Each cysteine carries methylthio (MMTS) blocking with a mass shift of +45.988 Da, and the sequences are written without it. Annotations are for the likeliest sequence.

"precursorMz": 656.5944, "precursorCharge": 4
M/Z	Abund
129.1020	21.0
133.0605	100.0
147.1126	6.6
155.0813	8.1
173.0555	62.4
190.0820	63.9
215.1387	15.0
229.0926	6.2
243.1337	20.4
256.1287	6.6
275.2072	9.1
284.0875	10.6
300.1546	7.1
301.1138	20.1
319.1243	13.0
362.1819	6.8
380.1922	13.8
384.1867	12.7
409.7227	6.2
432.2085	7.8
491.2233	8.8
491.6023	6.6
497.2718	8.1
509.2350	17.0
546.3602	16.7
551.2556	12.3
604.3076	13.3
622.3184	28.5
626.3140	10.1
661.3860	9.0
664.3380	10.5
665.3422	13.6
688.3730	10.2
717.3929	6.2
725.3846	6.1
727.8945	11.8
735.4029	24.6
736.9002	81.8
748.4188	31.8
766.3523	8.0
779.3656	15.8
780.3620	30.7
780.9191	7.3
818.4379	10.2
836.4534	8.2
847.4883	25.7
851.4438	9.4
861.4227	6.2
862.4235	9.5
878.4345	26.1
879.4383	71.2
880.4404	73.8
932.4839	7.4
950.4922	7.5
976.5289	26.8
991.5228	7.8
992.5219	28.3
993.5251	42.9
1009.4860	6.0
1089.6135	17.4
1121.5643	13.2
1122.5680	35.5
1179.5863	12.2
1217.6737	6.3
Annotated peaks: 147.1126: y1; 275.2072: y2; 546.3602: y5; 661.3860: y6; 748.4188: y7; 847.4883: y8; 976.5289: y9; 1089.6135: y10; 1217.6737: y11; 688.3730: y13²⁺; 736.9002: y14²⁺; 491.6023: y14³⁺; 243.1337: b2; 380.1922: b3; 509.2350: b4; 622.3184: b5; 735.4029: b6; 836.4534: b7; 950.4922: b8; 129.1020: y1-H2O; 727.8945: y14-H2O²⁺; 992.5219: y19-H2O²⁺; 362.1819: b3-H2O; 491.2233: b4-H2O; 604.3076: b5-H2O; 717.3929: b6-H2O; 818.4379: b7-H2O; 409.7227: b7-H2O²⁺; 932.4839: b8-H2O; 215.1387: a2; 155.0813: int. PG; 173.0555: int. DG; 229.0926: int. NN; 256.1287: int. PGT; 384.1867: int. PGTQ; 497.2718: int. PGTQL; 626.3140: int. PGTQLE
Leading candidate: ELHELLTNNSPGTQLEVSDGTLKK
Estimated probability: 0.99
Elemental formula: C112H187N31O41; Theoretical neutral mass: 2622.3501 Da; Mass error: -0.6 ppm; Share of listed intensity explained: 49%; Protein: Uncharacterized protein (AXG93_773s1860, A0A176WCI0); Protein positions: 80-103; Residues the ladder does not order: E1-L2, N9-S10, G12-T13, G20-L22

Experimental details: The biological source of the sample is Marchantia polymorpha. Digestion protease: trypsin. Which instrument and fragmentation? Orbitrap Exploris 480 and HCD.